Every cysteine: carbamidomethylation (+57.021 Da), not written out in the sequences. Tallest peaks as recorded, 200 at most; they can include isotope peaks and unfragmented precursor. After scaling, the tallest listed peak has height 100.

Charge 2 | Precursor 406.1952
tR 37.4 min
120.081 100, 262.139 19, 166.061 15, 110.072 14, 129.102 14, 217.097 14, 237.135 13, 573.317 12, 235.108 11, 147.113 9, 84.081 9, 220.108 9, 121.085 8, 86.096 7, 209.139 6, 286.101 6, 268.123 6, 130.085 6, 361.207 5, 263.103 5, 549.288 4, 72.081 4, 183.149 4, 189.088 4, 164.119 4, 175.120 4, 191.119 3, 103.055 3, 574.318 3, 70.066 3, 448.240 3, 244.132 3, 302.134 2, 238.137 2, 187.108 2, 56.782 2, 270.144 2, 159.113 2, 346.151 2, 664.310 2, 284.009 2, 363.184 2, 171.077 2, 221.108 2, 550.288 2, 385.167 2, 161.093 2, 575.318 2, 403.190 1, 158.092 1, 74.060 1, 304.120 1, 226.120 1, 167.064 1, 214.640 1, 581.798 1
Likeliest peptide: FDTSVDK, 0.99
Explained intensity: 59%
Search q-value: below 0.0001
Species: Streptococcus pneumoniae
Measured neutral mass: 810.376 Da
Matched peaks: [(120.081, "imm(F)"), (262.139, "y2"), (129.102, "y1-H2O"), (235.108, "a2"), (147.113, "y1"), (84.081, "imm(K-NH3)"), (121.085, "imm(F) isotope"), (130.085, "y1-NH3"), (361.207, "y3"), (263.103, "b2"), (549.288, "y5"), (72.081, "imm(V)"), (189.088, "TS internal"), (448.240, "y4"), (244.132, "y2-H2O"), (302.134, "SVD internal"), (187.108, "SV internal"), (159.113, "SV-CO internal"), (664.310, "y6"), (171.077, "TS-H2O internal"), (550.288, "y5 isotope"), (161.093, "TS-CO internal"), (74.060, "imm(T)")]

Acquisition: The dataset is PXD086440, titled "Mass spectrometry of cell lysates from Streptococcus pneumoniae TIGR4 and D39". Organisms in this study: Streptococcus pneumoniae TIGR4 and Streptococcus pneumoniae D39. Conditions of this sample: strain: D39; genotype: wild type; material: cell lysate; extract: size-exclusion fractions 4-5, >10 kDa, SDS-PAGE band. The digest was prepared with trypsin. For these measurements the instrument was Q Exactive HF.